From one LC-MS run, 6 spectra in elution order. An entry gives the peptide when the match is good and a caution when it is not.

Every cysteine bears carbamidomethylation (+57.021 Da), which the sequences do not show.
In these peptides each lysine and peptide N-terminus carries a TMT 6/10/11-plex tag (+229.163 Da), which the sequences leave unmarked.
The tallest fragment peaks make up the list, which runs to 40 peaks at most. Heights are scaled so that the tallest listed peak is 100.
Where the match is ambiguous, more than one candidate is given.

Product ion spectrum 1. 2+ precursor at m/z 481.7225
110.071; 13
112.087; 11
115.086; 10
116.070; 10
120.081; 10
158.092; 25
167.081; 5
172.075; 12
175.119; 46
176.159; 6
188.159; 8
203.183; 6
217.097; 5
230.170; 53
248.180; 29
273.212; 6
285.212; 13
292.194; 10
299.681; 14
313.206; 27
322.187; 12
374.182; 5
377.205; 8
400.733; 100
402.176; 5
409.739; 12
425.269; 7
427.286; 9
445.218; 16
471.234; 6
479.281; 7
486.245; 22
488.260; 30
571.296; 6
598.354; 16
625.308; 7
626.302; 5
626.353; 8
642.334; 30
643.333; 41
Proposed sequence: unassigned

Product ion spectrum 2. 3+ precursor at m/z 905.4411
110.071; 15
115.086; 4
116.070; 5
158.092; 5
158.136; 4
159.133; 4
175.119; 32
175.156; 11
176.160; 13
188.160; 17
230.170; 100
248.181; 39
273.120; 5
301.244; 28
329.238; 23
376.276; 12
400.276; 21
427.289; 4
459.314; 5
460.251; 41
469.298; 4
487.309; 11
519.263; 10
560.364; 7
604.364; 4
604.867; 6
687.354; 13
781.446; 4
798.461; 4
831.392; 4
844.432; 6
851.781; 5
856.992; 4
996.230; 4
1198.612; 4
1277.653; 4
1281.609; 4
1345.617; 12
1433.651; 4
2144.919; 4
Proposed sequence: VASPM(ox)NKS(ph)PSAMQQQDGLDR (prob. 85%)
Protein: TBC1 domain family member 4 (TBC1D4, O60343)
Residues: 780-799
Species: Homo sapiens
Fragment ions:
230.170	cleaved tag
460.251	y4
175.119	y1
301.244	a1
329.238	b1
400.276	b2
1345.617	y12
487.309	b3
273.120	y2-NH3
459.314	a3
158.092	y1-NH3
781.446	b6-CH4SO
831.392	y7
469.298	b3-H2O

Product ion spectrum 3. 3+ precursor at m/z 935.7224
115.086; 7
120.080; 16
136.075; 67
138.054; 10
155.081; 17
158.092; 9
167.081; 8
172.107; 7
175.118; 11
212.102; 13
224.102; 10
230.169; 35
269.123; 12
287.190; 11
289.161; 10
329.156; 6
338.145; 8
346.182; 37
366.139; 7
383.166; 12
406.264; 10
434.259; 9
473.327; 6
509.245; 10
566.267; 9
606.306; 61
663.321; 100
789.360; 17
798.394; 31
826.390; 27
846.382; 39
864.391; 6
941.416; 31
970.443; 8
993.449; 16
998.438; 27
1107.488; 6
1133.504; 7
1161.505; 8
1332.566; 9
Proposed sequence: none found

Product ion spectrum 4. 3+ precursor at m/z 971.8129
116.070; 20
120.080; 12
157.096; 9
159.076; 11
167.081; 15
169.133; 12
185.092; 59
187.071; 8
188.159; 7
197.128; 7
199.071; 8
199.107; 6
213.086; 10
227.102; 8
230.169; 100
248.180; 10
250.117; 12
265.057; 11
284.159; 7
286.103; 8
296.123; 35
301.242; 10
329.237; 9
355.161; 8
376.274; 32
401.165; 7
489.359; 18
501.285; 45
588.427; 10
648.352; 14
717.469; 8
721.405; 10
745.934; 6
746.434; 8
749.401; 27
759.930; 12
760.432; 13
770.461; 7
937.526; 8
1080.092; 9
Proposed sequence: not identified

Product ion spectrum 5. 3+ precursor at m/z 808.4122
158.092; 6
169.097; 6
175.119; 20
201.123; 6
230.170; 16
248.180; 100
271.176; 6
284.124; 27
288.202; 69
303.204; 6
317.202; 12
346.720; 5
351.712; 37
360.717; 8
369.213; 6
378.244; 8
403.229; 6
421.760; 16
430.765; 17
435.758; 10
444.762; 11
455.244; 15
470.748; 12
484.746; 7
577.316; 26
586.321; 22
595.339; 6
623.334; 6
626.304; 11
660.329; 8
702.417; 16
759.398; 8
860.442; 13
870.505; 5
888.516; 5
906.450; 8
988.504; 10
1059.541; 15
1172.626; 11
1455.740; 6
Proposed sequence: no reliable match

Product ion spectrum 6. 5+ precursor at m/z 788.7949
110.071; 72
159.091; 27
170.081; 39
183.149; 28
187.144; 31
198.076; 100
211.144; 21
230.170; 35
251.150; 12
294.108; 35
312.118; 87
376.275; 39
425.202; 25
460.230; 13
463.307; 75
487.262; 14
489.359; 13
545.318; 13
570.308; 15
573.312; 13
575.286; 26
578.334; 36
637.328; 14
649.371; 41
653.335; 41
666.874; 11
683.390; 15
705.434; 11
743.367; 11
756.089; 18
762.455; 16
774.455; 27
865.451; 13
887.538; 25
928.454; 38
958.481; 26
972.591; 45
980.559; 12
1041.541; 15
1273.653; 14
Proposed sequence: not identified

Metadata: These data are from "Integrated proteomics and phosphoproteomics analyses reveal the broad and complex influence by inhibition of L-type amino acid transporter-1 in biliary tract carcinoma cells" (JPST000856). This one is from Homo sapiens. Experimental condition: strain: KKU-100; material: biliary tract cancer cells; extract: IMAC phosphopeptide enrichment. The digesting enzyme was trypsin. Instrument | Q Exactive.